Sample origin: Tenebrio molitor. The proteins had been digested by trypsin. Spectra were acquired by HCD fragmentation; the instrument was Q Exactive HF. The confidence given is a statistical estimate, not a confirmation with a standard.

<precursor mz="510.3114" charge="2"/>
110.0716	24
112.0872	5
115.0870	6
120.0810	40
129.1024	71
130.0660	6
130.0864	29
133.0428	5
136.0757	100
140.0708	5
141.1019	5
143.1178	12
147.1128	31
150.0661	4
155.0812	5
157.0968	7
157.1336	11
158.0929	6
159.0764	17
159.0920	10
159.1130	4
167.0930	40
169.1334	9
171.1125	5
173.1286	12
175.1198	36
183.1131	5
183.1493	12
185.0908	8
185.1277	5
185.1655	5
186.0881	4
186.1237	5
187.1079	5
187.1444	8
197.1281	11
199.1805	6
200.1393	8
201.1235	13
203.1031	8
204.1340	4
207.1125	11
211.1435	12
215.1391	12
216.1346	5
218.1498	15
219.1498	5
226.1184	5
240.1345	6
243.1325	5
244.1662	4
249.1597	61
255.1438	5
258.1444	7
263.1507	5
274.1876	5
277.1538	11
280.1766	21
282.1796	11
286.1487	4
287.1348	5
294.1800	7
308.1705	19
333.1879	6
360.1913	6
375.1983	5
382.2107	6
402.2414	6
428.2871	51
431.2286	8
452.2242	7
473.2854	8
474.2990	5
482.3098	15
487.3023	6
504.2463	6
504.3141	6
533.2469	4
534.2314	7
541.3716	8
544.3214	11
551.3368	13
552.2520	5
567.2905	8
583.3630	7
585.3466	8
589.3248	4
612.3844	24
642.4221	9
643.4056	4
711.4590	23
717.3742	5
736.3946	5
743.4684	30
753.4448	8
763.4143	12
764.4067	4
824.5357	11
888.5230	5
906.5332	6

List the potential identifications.
LYTTLPIAK
Confidence: 99%

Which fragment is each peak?
147.1128  y1
218.1498  y2
428.2871  y4
541.3716  y5
642.4221  y6
743.4684  y7
906.5332  y8
277.1538  b2
129.1024  y1-H2O
130.0864  y1-NH3
200.1393  y2-H2O
201.1235  y2-NH3
888.5230  y8-H2O
360.1913  b3-H2O
249.1597  a2
282.1796  internal-PIA
136.0757  imm. Y

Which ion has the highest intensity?
Ion imm. Y is the peak at m/z 136.0757: the immonium ion of tyrosine.

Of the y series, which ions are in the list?
y1, y2, y4, y5, y6, y7 and y8.

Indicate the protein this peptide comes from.
Eukaryotic translation initiation factor 3 subunit L (GEV33_012989, A0A8J6H868), residues 437 to 445.

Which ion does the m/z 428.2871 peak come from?
The peak at m/z 428.2871 is the ion y4, which here means the last 4 residues (PIAK), charge 1+.